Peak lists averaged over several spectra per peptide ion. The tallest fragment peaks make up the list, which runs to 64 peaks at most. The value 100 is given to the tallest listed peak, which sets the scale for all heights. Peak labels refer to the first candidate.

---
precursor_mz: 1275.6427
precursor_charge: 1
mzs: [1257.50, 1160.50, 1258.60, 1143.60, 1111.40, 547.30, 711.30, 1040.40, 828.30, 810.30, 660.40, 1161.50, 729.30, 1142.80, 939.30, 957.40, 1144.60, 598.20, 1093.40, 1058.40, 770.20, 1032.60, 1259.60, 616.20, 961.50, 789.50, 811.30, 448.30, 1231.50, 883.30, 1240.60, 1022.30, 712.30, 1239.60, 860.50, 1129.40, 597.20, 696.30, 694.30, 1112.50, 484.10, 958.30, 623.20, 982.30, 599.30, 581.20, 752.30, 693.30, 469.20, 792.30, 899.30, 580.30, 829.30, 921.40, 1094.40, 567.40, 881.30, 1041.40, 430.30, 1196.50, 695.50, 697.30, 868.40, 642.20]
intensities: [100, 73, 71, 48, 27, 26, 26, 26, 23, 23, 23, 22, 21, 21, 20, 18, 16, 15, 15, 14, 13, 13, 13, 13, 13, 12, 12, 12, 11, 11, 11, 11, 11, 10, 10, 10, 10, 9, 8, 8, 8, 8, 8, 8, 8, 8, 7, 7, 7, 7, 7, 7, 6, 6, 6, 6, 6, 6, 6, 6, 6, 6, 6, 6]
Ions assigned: 547.30 y_5 | 660.40 y_6 | 860.50 y_8 | 961.50 y_9 | 1032.60 y_10 | 1160.50 y_11 | 616.20 b_6 | 729.30 b_7 | 828.30 b_8 | 957.40 b_9 | 1058.40 b_10 | 1129.40 b_11 | 1143.60 y_11-NH3 | 598.20 b_6-H2O | 711.30 b_7-H2O | 810.30 b_8-H2O | 939.30 b_9-H2O | 1040.40 b_10-H2O | 1111.40 b_11-H2O | 1257.50 parent-H2O | 599.30 b_6-H2O+i | 712.30 b_7-H2O+i | 811.30 b_8-H2O+i | 829.30 b_8+i | 958.30 b_9+i | 1041.40 b_10-H2O+i | 1112.50 b_11-H2O+i | 1144.60 y_11-NH3+i | 1161.50 y_11+i
Matches: {"DQATAEIVETAK": "almost certain, 99%"}
Modifications: none
Chemical formula: C53H90N14O22
Protein match: Small ribosomal subunit protein uS10 (rpsJ, P0A7R5)
Order not shown by the fragments: A5-E6

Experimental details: The sample originates from Escherichia coli. Fragmentation mode: CID. Expect fragment mass errors of up to 0.5 m/z.